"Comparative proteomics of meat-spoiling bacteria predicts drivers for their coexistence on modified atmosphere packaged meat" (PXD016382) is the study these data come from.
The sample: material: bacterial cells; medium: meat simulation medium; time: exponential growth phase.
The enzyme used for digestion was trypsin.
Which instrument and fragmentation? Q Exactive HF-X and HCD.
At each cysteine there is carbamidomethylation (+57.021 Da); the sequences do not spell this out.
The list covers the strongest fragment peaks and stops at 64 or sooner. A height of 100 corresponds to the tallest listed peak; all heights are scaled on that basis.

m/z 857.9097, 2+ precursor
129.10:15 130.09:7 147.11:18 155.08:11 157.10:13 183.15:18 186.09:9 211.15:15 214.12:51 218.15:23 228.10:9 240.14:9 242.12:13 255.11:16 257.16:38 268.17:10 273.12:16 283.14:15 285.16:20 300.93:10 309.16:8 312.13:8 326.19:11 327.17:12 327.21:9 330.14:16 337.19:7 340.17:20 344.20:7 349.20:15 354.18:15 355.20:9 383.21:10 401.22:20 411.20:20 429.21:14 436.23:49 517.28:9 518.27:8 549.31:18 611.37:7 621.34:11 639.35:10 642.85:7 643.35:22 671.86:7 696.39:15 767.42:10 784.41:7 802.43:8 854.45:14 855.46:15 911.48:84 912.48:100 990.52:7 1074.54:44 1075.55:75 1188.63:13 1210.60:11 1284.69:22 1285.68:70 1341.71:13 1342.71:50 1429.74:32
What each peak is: 147.11 y1 +K, 990.52 y8, 1210.60 y10 +GY, 129.10 y1-H2O, 130.09 y1-NH3, 228.10 b3-H2O
Ranking:
  ASSMQGYFDNPAWLK, 60%
  other, 40%